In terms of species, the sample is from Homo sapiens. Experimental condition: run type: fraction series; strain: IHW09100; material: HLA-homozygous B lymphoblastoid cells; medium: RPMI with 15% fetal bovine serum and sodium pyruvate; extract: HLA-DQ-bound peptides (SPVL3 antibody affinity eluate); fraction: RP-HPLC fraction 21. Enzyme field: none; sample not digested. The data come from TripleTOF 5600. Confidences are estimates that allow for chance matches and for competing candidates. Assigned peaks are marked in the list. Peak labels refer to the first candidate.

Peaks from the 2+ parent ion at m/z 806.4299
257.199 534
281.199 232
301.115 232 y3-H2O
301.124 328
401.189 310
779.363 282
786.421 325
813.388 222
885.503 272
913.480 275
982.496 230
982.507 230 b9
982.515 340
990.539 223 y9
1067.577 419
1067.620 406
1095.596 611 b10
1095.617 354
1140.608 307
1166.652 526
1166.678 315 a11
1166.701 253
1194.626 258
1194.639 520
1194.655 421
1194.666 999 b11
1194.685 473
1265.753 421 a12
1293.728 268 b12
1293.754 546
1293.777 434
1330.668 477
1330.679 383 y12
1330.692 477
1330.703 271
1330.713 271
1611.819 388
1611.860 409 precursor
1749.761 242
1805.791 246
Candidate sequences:
1. APLPQDRGFLVVQGD | 90%
PTMs: none
Theoretical neutral mass: 1610.8417 Da
Precursor mass error: +2.2 ppm
Bonds covered: 6 of 14
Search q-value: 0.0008
From protein: Sortilin-related receptor (SORL1, Q92673)
Location: 40-54
Protein's organism: Homo sapiens
Precursor neutral mass: 1610.845 Da
Order not shown by the fragments: A1-L3, P4-D6, R7-F9, Q13-D15